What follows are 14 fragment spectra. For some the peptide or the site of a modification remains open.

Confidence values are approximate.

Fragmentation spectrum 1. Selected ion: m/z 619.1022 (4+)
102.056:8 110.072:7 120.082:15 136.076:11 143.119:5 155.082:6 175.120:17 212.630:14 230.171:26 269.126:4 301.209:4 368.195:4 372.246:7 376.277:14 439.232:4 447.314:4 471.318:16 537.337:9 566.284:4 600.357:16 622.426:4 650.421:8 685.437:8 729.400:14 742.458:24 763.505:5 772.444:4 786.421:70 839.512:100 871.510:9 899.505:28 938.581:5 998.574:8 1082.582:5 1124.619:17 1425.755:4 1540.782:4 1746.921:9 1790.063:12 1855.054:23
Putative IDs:
  [+229.1629]-H[+57.0215]LLLAVDGSDLSESAFRK[+229.1629] (0.40)
  something unlisted (0.60)
Fragment ions: 102.056 [immonium E], 110.072 [immonium H], 120.082 [immonium F], 212.630 [b1++], 230.171 [tag ion], 376.277 [y1+], 537.337 [b2+], 622.426 [a3+], 650.421 [b3+], 763.505 [b4+], 1425.755 [y11+], 1540.782 [y12+]

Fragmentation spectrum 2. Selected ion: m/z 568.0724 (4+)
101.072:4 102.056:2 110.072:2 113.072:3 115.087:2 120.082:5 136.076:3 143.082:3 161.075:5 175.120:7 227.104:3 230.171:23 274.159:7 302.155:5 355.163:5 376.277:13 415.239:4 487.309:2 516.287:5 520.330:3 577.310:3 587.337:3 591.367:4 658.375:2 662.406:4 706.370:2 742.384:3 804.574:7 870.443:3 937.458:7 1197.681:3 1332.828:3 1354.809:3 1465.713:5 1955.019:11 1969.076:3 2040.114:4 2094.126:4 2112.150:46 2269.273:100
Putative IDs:
  [+229.1629]-AAASGAAADLSAAADK[+229.1629]AK[+229.1629] and a sodium ion in place of a proton (+21.982 Da), position not fixed by the fragments (0.40)
  something unlisted (0.60)
Fragment ions: 230.171 [tag ion], 376.277 [y1+], 487.309 [y5-NH3++], 587.337 [b5+], 658.375 [b6+], 804.574 [y3+], 937.458 [b9+], 1332.828 [y9+], 1465.713 [b15+], 1969.076 [y17+], 2269.273 [parent+]

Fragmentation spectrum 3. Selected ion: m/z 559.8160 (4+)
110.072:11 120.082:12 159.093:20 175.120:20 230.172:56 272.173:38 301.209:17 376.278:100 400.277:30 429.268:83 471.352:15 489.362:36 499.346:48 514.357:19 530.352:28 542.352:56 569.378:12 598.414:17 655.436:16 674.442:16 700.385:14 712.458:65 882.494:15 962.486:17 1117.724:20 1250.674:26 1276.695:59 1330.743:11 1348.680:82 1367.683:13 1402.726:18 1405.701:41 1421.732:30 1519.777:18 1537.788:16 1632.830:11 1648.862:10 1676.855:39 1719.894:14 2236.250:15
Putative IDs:
  [+229.1629]-AQILGLANAGGDTINAIK[+229.1629] + a calcium ion in place of two protons (+37.947 Da) (site open) (0.90)
Organism: Cupriavidus necator
Fragment ions: 230.172 [tag ion], 301.209 [b1+], 376.278 [y1+], 429.268 [b2+], 471.352 [y2-H2O+], 489.362 [y2+], 514.357 [a3+], 542.352 [b3+], 655.436 [b4+], 674.442 [y4+], 712.458 [b5+], 1348.680 [b12+], 1648.862 [a15+], 1676.855 [b15+], 2236.250 [parent+]

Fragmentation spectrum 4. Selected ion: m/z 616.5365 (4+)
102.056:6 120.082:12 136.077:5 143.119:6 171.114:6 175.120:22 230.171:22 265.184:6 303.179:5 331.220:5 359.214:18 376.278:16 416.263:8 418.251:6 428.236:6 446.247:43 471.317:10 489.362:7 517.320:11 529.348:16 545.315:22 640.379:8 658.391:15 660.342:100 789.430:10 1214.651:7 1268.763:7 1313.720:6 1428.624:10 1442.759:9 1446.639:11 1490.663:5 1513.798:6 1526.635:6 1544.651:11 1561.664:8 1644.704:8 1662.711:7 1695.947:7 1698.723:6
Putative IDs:
  [+229.1629]-ESVDPTDAFSEQTMELLQR + a calcium ion in place of two protons (+37.947 Da) (site open) (0.90)
Organism: Cupriavidus necator
Fragment ions: 102.056 [immonium E], 120.082 [immonium F], 175.120 [y1+], 230.171 [tag ion], 303.179 [y2+], 331.220 [a1+], 359.214 [b1+], 416.263 [y3+], 418.251 [a2+], 428.236 [b2-H2O+], 446.247 [b2+], 517.320 [a3+], 529.348 [y4+], 545.315 [b3+], 640.379 [y5-H2O+], 658.391 [y5+], 660.342 [b4+], 789.430 [y6+], 1490.663 [y12+]

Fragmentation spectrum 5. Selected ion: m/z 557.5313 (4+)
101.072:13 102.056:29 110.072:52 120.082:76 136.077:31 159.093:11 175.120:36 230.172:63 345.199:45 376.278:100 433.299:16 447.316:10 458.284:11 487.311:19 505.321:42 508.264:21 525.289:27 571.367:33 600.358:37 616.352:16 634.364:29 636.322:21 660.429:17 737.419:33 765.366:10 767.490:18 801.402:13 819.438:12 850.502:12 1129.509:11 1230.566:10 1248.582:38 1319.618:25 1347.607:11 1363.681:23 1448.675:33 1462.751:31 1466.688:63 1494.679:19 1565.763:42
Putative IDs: none found

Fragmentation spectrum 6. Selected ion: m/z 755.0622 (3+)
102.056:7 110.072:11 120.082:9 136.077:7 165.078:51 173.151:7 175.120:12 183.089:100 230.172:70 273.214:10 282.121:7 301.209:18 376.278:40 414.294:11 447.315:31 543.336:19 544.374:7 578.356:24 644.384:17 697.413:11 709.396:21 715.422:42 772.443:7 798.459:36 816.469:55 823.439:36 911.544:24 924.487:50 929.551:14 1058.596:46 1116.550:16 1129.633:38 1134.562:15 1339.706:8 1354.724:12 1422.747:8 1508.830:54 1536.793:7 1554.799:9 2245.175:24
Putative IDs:
  [+229.1629]-ALETATIEAH[+57.0215]TNM[+15.9949]MAK[+229.1629] (0.70)
  something unlisted (0.30)
Fragment ions: 102.056 [immonium E], 110.072 [immonium H], 230.172 [tag ion], 273.214 [a1+], 301.209 [b1+], 376.278 [y1+], 414.294 [b2+], 447.315 [y2+], 543.336 [b3+], 578.356 [y3+], 644.384 [b4+], 697.413 [b5-H2O+], 715.422 [b5+], 798.459 [b6-H2O+], 816.469 [b6+], 911.544 [b7-H2O+], 929.551 [b7+], 1058.596 [b8+], 1116.550 [y7-H2O+], 1129.633 [b9+], 1134.562 [y7+]

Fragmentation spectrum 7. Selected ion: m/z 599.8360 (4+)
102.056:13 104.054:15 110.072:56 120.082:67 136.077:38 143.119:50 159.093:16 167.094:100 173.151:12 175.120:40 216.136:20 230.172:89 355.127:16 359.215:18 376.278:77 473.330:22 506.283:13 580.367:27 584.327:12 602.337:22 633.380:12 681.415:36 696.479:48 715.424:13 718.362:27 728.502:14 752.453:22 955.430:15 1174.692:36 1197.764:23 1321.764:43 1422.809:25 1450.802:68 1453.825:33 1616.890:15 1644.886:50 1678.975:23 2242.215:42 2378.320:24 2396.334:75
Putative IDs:
  [+229.1629]-EFPDVK[+229.1629]FEH[+57.0215]ATGFK[+229.1629] (0.90)
Molecular formula: C104[13C]12H173N22[15N]3O29
Organism: Cupriavidus necator
Fragment ions: 102.056 [immonium E], 110.072 [immonium H], 120.082 [immonium F], 230.172 [tag ion], 359.215 [b1+], 376.278 [y1+], 506.283 [b2+], 580.367 [y3+], 681.415 [y4+], 718.362 [b4+], 752.453 [y5+], 1174.692 [b6+], 1321.764 [b7+], 1422.809 [a8+], 1450.802 [b8+], 1616.890 [a9+], 1644.886 [b9+], 1678.975 [y10+], 2396.334 [parent+]

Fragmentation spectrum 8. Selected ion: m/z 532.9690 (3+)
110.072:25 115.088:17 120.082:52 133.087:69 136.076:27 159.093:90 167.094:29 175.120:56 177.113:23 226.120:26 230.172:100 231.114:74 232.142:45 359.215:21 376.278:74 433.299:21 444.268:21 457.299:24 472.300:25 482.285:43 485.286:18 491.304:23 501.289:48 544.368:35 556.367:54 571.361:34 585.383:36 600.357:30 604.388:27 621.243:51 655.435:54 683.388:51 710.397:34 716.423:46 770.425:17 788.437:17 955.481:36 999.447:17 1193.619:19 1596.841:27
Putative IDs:
  [+229.1629]-VDGVTSVIDH[+57.0215]LR (0.70)
  something unlisted (0.30)
Fragment ions: 110.072 [immonium H], 175.120 [y1+], 230.172 [tag ion], 444.268 [b2+], 482.285 [y3+], 501.289 [b3+], 600.357 [b4+], 683.388 [b5-H2O+], 710.397 [y5+], 770.425 [b6-H2O+], 788.437 [b6+]

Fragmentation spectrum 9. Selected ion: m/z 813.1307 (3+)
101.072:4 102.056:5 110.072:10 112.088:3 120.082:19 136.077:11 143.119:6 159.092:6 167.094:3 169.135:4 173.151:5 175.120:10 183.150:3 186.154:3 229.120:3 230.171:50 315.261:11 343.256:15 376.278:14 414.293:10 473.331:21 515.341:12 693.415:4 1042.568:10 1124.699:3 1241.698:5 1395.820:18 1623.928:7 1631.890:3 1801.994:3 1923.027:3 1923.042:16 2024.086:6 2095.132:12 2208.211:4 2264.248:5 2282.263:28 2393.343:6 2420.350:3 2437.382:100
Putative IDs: no peptide assigned

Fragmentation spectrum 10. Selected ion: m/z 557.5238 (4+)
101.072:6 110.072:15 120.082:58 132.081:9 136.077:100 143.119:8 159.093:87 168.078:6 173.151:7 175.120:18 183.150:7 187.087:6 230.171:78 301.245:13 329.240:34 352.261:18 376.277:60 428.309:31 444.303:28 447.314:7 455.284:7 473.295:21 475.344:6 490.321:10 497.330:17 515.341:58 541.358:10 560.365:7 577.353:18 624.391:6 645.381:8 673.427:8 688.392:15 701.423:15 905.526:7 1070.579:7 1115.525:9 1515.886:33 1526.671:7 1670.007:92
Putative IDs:
  [+229.1629]-VVSWYDNEWGYSNK[+229.1629] and a sodium ion in place of a proton (+21.982 Da), position not fixed by the fragments (0.90)
Organism: Cupriavidus necator
Fragment ions: 136.077 [immonium Y], 159.093 [immonium W], 230.171 [tag ion], 301.245 [a1+], 329.240 [b1+], 376.277 [y1+], 428.309 [b2+], 473.295 [y2-NH3+], 490.321 [y2+], 497.330 [b3-H2O+], 515.341 [b3+], 577.353 [y3+], 673.427 [a4+], 701.423 [b4+], 1526.671 [y10+]

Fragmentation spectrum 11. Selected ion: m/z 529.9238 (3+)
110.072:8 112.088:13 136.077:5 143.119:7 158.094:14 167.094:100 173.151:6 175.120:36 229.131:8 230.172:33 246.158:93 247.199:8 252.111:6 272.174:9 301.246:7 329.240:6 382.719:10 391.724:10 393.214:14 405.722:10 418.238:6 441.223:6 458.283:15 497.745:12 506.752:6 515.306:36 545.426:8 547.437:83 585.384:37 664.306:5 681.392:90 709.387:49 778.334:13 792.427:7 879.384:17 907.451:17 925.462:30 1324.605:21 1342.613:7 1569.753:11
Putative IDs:
  [+229.1629]-VEGH[+57.0215]TDSTGGDAR (0.75)
  something unlisted (0.25)
Fragment ions: 110.072 [immonium H], 112.088 [immonium R-NH3], 158.094 [y1-NH3+], 175.120 [y1+], 229.131 [y2-NH3+], 230.172 [tag ion], 246.158 [y2+], 252.111 [int. GH[+57.0215]], 301.246 [a1+], 329.240 [b1+], 405.722 [b5++], 458.283 [b2+], 497.745 [b7-H2O++], 506.752 [b7++], 515.306 [b3+], 681.392 [a4+], 709.387 [b4+], 778.334 [y8+], 792.427 [b5-H2O+], 879.384 [y9+], 907.451 [b6-H2O+], 925.462 [b6+], 1324.605 [b11-H2O+], 1342.613 [b11+]

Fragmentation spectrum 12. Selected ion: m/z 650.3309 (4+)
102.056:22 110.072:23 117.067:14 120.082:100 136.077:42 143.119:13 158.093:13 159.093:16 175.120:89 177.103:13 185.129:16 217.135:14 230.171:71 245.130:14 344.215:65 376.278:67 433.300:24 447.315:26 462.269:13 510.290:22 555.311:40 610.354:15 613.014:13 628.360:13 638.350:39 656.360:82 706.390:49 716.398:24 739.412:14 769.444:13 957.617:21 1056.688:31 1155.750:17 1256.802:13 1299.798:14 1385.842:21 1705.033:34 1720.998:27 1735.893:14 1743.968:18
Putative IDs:
  [+229.1629]-NPNTLAADFIIPAGTEPFVSTR, carrying a calcium ion in place of two protons (+37.947 Da) at an undetermined site (0.40)
  something unlisted (0.60)
Fragment ions: 102.056 [immonium E], 120.082 [immonium F], 158.093 [y1-NH3+], 175.120 [y1+], 185.129 [int. LA], 217.135 [int. PF-CO], 230.171 [tag ion], 245.130 [int. PF], 344.215 [b1+], 462.269 [y4+], 555.311 [b3+], 628.360 [a4+], 638.350 [b4-H2O+], 656.360 [b4+], 706.390 [y6+], 769.444 [b5+]

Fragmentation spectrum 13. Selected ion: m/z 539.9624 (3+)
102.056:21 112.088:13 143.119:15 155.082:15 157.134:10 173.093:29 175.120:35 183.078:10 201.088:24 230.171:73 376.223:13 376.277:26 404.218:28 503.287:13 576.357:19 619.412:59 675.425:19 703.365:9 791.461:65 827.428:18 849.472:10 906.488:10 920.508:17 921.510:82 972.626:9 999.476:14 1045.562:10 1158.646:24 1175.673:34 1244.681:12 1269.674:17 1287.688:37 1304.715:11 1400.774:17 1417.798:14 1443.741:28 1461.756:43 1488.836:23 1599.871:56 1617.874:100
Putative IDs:
  EAIELRDGDK[+229.1629]SR (0.99)
Molecular formula: C64[13C]4H117N20[15N]O24
Organism: Cupriavidus necator
Fragment ions: 102.056 [a1+], 112.088 [immonium R-NH3], 173.093 [a2+], 175.120 [y1+], 183.078 [b2-H2O+], 201.088 [b2+], 230.171 [tag ion], 619.412 [y3+], 791.461 [y5+], 827.428 [b7+], 906.488 [y6+], 999.476 [b9+], 1045.562 [y7-NH3+], 1158.646 [y8-NH3+], 1175.673 [y8+], 1287.688 [y9-NH3+], 1304.715 [y9+], 1400.774 [y10-NH3+], 1417.798 [y10+], 1488.836 [y11+], 1617.874 [parent+]

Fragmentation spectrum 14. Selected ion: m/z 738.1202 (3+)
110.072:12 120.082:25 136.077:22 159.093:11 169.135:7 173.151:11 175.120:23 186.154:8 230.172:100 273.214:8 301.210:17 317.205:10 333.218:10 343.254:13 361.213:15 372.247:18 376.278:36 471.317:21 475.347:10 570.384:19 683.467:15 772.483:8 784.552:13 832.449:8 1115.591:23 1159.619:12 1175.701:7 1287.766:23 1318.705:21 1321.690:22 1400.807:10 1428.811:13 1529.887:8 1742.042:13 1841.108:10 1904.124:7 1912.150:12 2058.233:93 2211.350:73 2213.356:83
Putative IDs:
  [+229.1629]-AAVVLIEQGAPQPIVVK[+229.1629] plus a sodium ion in place of a proton (+21.982 Da), site not determined (0.90)
Organism: Cupriavidus necator
Fragment ions: 230.172 [tag ion], 273.214 [a1+], 301.210 [b1+], 372.247 [b2+], 376.278 [y1+], 471.317 [b3+], 475.347 [y2+], 570.384 [b4+], 683.467 [b5+], 784.552 [y5+], 1400.807 [a12+], 1428.811 [b12+], 1529.887 [y12+], 1742.042 [y14+], 1841.108 [y15+], 1912.150 [y16+]

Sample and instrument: Sample species: Cupriavidus necator H16. Cells lysed in urea or heated over a 30–100 °C gradient then lysed; tryptic digestion, TMT-10plex labelling for thermal profiling; nano-LC C18, 300 min gradient; Q Exactive positive mode, top-12 DDA HCD; MaxQuant search. The protein sample was treated with trypsin for digestion. The instrument in this experiment was Q Exactive. The peak lists were processed by MaxQuant, which moves fragments of known charge to their 1+ m/z.